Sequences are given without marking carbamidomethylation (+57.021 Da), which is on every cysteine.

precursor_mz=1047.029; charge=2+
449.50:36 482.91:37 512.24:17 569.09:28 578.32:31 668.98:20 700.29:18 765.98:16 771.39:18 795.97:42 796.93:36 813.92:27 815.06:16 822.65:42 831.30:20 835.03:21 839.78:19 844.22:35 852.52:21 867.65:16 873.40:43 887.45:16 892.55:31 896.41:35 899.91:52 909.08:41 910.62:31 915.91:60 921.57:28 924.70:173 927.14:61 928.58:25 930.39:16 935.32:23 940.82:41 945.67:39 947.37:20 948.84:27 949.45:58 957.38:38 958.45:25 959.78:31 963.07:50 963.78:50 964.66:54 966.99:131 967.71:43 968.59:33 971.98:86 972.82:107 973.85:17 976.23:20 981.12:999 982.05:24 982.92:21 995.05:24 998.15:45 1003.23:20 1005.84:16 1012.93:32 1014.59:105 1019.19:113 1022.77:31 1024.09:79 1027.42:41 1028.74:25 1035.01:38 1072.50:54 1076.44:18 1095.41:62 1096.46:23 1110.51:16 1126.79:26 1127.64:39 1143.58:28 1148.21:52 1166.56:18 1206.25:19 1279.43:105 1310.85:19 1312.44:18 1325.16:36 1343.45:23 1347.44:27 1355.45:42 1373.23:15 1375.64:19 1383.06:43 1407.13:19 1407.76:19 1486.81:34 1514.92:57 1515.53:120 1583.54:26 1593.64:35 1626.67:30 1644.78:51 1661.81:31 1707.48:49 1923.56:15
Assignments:
mz,ion
1095.41,y9
1279.43,y11 +IA
1593.64,y14 +SVQ
947.37,y16^2 +WN
927.14,b9
1515.53,b14
1644.78,b15 +E
924.70,b17^2 +M[+15.9949]G
482.91,b5-17
569.09,b6-18
1626.67,b15-18
972.82,b18-17^2 or b18-18^2
981.12,b18^2 or b10-17
1096.46,y9+i
Candidate: GAAWNSVQIAEKM[+15.9949]IEM[+15.9949]GLL
Reliability: almost certain
Modified residues: oxidation on M13 and oxidation on M16
Chemical formula: C91H149N23O29S2
Backbone bonds with an ion: 8 of 18
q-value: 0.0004
Protein match: Aspartate-semialdehyde dehydrogenase (asd, A0A2T5IRF1)
Residues: 328-346
Taxon: Trichococcus patagoniensis
Neutral mass: 2092.043 Da

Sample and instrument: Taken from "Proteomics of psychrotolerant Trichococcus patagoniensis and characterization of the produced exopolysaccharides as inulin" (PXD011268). Organism: Trichococcus patagoniensis. The sample: strain: DSM 18806T; material: cells; treatment: growth at 30 °C; extract: French press lysate, in-gel tryptic digest; fraction: gel slice c. Enzyme used for proteolysis: trypsin. Mass spectrometer LTQ Orbitrap, fragmentation CID. Fragments were measured at unit resolution, so match them within 0.5 m/z.